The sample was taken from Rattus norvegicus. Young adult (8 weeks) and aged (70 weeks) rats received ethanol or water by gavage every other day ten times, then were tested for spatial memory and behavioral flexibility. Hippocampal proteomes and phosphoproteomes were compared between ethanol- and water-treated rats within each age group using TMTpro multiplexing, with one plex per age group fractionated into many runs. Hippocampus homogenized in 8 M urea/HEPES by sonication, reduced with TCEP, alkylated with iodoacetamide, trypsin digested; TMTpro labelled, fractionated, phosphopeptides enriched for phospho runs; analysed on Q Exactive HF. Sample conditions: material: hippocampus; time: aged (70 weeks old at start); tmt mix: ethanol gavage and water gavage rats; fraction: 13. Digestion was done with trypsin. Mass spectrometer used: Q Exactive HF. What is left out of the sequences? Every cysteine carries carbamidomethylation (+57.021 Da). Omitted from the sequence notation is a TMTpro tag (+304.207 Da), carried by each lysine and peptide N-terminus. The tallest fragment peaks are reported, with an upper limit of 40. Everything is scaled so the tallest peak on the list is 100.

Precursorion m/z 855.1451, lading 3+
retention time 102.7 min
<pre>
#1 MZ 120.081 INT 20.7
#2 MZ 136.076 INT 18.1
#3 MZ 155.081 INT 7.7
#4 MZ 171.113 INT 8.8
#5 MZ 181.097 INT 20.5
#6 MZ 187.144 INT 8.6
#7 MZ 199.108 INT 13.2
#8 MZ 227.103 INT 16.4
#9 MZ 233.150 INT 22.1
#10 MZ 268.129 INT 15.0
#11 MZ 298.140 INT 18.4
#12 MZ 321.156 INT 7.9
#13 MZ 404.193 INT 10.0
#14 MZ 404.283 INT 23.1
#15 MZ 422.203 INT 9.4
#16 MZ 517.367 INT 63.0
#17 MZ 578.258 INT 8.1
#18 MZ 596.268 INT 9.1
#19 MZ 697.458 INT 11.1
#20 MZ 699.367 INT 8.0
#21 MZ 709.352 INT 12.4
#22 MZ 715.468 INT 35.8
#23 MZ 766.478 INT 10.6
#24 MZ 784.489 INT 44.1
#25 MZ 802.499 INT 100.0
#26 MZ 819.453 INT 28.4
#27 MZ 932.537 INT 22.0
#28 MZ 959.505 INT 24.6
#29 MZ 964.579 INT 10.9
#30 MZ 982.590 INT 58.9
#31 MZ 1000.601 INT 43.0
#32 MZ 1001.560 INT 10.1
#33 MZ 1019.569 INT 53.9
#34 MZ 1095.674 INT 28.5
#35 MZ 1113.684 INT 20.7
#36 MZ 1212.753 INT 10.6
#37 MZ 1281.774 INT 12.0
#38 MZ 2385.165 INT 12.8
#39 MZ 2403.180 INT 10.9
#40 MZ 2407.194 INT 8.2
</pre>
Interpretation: VLPTSPTLVSYAAPGPSTSSITI
Est. probability: 0.90
Alternatives: nothing close
Modified residues: only the fixed ones
Formula: C110[13C]7H192N24[15N]2O37
Monoisotopic mass: 2562.4117 Da
Precursor error: +0.7 ppm
Intensity explained: 64%
Neutral mass: 2562.413 Da
Order not fixed by the main ion series: P3-T4, P6-T7, S10-A13, P14-I21, T22-I23
Labelled peaks:
mz,ion
136.076,Imm-Y
155.081,internal-PG
171.113,internal-PT-CO
181.097,internal-PT-H2O
199.108,internal-PT
233.150,y2
404.283,b1
517.367,b2
697.458,b4-H2O
715.468,b4
784.489,b5-H2O
802.499,b5
959.505,y10
982.590,b7-H2O
1000.601,b7
1095.674,b8-H2O
1113.684,b8
1212.753,b9
1281.774,b10-H2O